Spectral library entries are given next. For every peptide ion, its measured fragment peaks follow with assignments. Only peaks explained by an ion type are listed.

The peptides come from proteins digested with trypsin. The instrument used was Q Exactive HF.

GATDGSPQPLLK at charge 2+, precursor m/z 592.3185
> 129.066|15 <b2>
> 129.102|100 <y1-H2O>
> 130.087|15 <y1-NH3>
> 147.113|20 <y1>
> 212.103|9 <b3-H2O>
> 260.196|14 <y2>
> 324.228|8 <PLL internal>
> 436.256|6 <PQPL internal>
> 470.334|43 <y4>
> 695.442|19 <y6>
> 839.488|11 <y8>
> 954.528|7 <y9>
Certainty: 99%

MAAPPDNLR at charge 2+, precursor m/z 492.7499
> 175.090|56 <a2>
> 175.119|45 <y1>
> 203.085|49 <b2>
> 240.135|13 <AAP internal>
> 356.194|15 <y6 2+>
> 402.249|37 <y3>
> 517.276|18 <y4>
> 614.326|100 <y5>
> 694.357|16 <y6-NH3>
> 711.374|64 <y6>
> 782.412|23 <y7>
> 853.453|17 <y8>
Certainty: 99%

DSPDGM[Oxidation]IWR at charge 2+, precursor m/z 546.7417
> 159.091|32 <imm. W>
> 175.072|53 <a2>
> 175.119|49 <y1>
> 203.066|13 <b2>
> 344.173|18 <y2-NH3>
> 361.197|23 <y2>
> 474.285|23 <y3>
> 614.342|97 <y5-CH4SO>
> 678.339|36 <y5>
> 729.368|100 <y6-CH4SO>
> 793.367|54 <y6>
> 826.421|45 <y7-CH4SO>
> 890.420|13 <y7>
Certainty: 99%

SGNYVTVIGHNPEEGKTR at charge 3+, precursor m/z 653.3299
> 136.076|78 <imm. Y>
> 145.061|28 <b2>
> 175.119|20 <y1>
> 259.104|64 <b3>
> 308.171|16 <IGH internal>
> 309.131|16 <GHN internal>
> 394.172|24 <a4>
> 422.165|23 <b4>
> 461.279|17 <y4>
> 590.327|18 <y5>
> 719.363|17 <y6>
> 816.417|100 <y7>
> 930.465|49 <y8>
> 1067.524|20 <y9>
> 1124.543|31 <y10>
Certainty: 99%